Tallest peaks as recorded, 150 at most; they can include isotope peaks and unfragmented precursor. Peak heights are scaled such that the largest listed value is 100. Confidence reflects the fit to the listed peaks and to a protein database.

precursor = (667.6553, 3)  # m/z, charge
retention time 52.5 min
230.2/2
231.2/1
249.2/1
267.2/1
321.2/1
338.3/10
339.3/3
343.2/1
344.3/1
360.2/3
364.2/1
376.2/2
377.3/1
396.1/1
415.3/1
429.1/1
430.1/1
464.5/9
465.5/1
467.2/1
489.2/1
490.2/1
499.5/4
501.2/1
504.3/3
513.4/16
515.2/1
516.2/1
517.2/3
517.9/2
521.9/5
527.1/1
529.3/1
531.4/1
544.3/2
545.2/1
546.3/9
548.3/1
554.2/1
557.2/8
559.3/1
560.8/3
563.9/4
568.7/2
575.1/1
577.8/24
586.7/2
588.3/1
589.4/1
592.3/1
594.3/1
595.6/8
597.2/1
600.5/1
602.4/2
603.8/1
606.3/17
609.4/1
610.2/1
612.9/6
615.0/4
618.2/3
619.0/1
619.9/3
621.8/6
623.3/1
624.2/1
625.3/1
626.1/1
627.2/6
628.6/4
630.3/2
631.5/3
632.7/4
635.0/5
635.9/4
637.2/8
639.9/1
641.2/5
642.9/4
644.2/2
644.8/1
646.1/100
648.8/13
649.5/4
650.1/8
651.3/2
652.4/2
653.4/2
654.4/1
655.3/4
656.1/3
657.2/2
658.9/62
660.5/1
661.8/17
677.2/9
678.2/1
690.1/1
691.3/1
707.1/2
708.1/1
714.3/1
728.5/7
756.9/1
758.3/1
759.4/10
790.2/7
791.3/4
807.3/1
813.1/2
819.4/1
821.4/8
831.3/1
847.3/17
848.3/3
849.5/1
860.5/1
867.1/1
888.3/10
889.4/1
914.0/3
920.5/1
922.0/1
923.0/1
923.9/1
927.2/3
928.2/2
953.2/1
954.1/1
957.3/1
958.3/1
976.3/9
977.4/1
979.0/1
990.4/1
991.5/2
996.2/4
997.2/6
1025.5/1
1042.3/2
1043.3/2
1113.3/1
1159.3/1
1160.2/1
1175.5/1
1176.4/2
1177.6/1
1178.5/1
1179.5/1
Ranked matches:
1. (tmt)-ESLAEEHEGLMGEGQR | 99%
PTMs: a TMT 6/10/11-plex tag on the N-terminus
Formula: C79[13C]4H134N23[15N]O31S
Calculated mass: 1999.9472 Da
Share of listed intensity explained: 32%
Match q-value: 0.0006
Measured neutral mass: 1999.944 Da
Stretches of unproven order: E1-A4, G12-E13, G14-Q15
Annotated peaks: 577.8 b8++, 661.8 precursor-H2O+++, 847.3 y8, 606.3 b9++, 513.4 b7++ or y14-H2O+++, 888.3 b6, 759.4 b5, 677.2 y6, 546.3 y5, 976.3 y9, 821.4 b13++, 557.2 y10++, 728.5 b11++, 790.2 y7, 621.8 y11++, 791.3 y7 isotope, 848.3 y8 isotope, 914.0 b15++, 360.2 y3, 630.3 b4, 977.4 y9 isotope, 889.4 b6 isotope, 678.2 y6 isotope

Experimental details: The biological source of the sample is Mus musculus. Lysates acetone precipitated, reduced, alkylated, trypsin digested, TMT labelled and mixed, high pH reversed-phase fractionated into 24 concatenated fractions; nanoLC C18 on Orbitrap Fusion Lumos in SPS-MS3 mode. Proteins were digested with trypsin. The data were collected using CID fragmentation. The fragment scans are low resolution (about ±0.5 m/z).